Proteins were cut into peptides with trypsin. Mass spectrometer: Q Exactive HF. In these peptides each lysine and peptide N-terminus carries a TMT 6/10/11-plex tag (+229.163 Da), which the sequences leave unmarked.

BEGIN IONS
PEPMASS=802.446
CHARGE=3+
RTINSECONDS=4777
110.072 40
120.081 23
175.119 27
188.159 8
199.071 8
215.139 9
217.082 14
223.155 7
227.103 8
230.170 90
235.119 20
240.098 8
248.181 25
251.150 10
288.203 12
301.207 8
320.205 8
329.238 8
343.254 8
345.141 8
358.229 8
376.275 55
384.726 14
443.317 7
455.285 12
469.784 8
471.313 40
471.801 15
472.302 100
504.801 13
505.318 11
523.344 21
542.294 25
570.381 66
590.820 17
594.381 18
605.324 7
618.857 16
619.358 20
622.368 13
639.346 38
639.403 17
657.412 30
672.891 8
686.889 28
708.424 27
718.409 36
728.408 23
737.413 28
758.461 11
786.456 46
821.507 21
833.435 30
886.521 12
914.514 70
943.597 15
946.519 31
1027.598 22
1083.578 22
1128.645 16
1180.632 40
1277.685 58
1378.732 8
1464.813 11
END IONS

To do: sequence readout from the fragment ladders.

The 3+ precursor at m/z 802.446 corresponds to a neutral mass of 2404.316 Da.

y ladder from the C-terminus, baseline water + proton = 19.018:
y1 175.119: +156.101 = R
y? 605.324: +430.205 = a gap (residues unknown)
y? 718.409: +113.085 = L/I
y? 833.435: +115.026 = D
y? 946.519: +113.084 = L/I
y? 1083.578: +137.059 = H
y? 1180.632: +97.054 = P
y? 1277.685: +97.053 = P
y? 1378.732: +101.047 = T
From: last y ion; to: whole peptide (MH+); difference: 1026.59 = a gap (residues unknown)

The b-ion series, read from the N-terminus, with a start of 1.007 (one proton):
b1 301.207: +300.200 = A with the terminal +229.16
b2 358.229: +57.022 = G
b3 471.313: +113.084 = L/I
b4 570.381: +99.068 = V
b5 657.412: +87.031 = S
b6 786.456: +129.044 = E
b7 914.514: +128.058 = Q
b8 1027.598: +113.084 = L/I
b9 1128.645: +101.047 = T

Together the steps give AGLVSEQLTPPHLDL[gap 430.205]R, with each open stretch written as its mass. Leu and Ile weigh the same, so both are written L.

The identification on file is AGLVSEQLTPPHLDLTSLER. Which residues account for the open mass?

430.205 Da is TSLE, whose residues add up to 430.206.
Whole peptide: calculated 2404.316 Da, measured 2404.316.

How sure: 99%
Identified fragments: 110.072 [immonium H], 175.119 [y1], 199.071 [int SE-H2O], 215.139 [int LT], 217.082 [int SE], 223.155 [int HL-CO], 230.170 [whole tag], 235.119 [int PH], 251.150 [int HL], 301.207 [b1], 345.141 [int SEQ], 358.229 [b2], 443.317 [a3], 471.313 [b3], 542.294 [y9++], 570.381 [b4], 590.820 [y10++], 605.324 [y5], 639.346 [y11++], 639.403 [b5-H2O], 657.412 [b5], 718.409 [y6], 737.413 [y13-H2O++], 758.461 [a6], 786.456 [b6], 833.435 [y7], 886.521 [a7], 914.514 [b7], 946.519 [y8], 1027.598 [b8], 1083.578 [y9], 1128.645 [b9], 1180.632 [y10], 1277.685 [y11], 1378.732 [y12]